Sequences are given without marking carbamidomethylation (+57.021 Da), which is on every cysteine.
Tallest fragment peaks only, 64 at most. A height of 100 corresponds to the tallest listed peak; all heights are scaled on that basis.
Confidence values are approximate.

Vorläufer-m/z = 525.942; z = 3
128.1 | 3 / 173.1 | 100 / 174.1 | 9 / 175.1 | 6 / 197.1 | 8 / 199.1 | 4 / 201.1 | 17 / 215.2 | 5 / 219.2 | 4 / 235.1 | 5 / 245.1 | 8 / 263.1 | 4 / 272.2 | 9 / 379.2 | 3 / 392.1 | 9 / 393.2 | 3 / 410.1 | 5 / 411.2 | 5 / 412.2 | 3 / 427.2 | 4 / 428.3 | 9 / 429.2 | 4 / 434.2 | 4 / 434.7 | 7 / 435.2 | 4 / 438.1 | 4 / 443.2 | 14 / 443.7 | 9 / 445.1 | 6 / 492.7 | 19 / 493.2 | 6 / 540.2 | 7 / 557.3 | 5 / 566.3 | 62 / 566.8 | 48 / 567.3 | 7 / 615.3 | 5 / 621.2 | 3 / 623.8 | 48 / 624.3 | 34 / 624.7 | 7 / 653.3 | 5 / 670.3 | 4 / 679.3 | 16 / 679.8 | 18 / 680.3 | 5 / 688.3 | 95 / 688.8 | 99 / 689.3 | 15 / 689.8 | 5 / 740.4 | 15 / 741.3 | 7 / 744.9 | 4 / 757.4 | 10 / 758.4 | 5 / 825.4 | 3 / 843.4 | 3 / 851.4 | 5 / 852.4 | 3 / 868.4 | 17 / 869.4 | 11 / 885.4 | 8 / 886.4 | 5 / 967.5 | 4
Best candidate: SLEDFVQSLERPR (high, 99%)
Modifications: none
Calculated monoisotopic mass: 1574.8053 Da
Bonds covered: 11 of 12
From protein: 6-phosphogluconate dehydrogenase, decarboxylating (Tery_1834, Q114I4)
Position in protein: 57-69
Organism: Trichodesmium erythraeum
Observed mass: 1574.804 Da
Cleavage: one end was not made by the enzyme
Peak identities:
173.1  a2
201.1  b2
272.2  y2
379.2  y6^2+
427.2  b4-H2O
428.3  y3
429.2  y3 isotope
443.2  y7^2+
445.1  b4
492.7  y8^2+
557.3  y4
566.3  y9^2+
623.8  y10^2+
670.3  y5
679.3  y11-H2O^2+
688.8  y11^2+
740.4  y6-NH3
741.3  y6-NH3 isotope
744.9  y12^2+
757.4  y6
758.4  y6 isotope
885.4  y7
886.4  y7 isotope
967.5  y8-NH3

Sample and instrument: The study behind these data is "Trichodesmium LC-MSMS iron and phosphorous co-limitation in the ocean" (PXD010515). The sample was sourced from Trichodesmium erythraeum IMS101. Sample details: strain: IMS101. Digestion was done with trypsin. Instrument: Orbitrap Fusion. Fragment m/z values are accurate only to about 0.5.